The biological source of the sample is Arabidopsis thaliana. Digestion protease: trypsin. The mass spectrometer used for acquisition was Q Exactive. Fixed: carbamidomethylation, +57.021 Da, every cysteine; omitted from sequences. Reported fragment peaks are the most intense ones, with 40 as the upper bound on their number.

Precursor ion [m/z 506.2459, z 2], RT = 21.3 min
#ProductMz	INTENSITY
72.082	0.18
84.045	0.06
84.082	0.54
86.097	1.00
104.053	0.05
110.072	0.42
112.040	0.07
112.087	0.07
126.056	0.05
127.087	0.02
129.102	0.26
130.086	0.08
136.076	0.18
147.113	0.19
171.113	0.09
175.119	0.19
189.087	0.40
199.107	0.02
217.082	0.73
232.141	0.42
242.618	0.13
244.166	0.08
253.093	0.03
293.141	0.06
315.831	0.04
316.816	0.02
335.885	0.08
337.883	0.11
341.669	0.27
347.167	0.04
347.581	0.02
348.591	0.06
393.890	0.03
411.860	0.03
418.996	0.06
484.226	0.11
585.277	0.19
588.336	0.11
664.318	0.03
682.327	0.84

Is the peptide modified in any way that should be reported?
Yes, the peptide has deamidation on N7.

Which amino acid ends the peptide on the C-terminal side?
R = arginine.

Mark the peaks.
y1 +R: 175.119
y2 +G: 232.141
y3 +N[+0.9840]: 347.167
y4 +H: 484.226
y4 2+: 242.618
y5 +T: 585.277
y5 2+: 293.141
y6 +P: 682.327
y6 2+: 341.669
b2 +SE: 217.082
y6-H2O: 664.318
a2: 189.087
PT-CO internal: 171.113
PT internal: 199.107
HN[+0.9840] internal: 253.093
immonium E-H2O: 84.045
immonium L/I: 86.097
immonium H: 110.072
immonium R-NH3: 112.087

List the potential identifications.
SEIPTHN[+0.9840]GR
Conf.: almost certain
Could also be: nothing close

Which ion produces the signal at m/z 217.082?
At m/z 217.082: b2, corresponding to the first 2 residues (SE), charge 1+.

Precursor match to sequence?
The calculated m/z is 506.2463, so the error is -0.9 ppm.

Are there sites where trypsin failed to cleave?
No missed cleavages.

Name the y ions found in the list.
y1, y2, y3, y4, y5 and y6.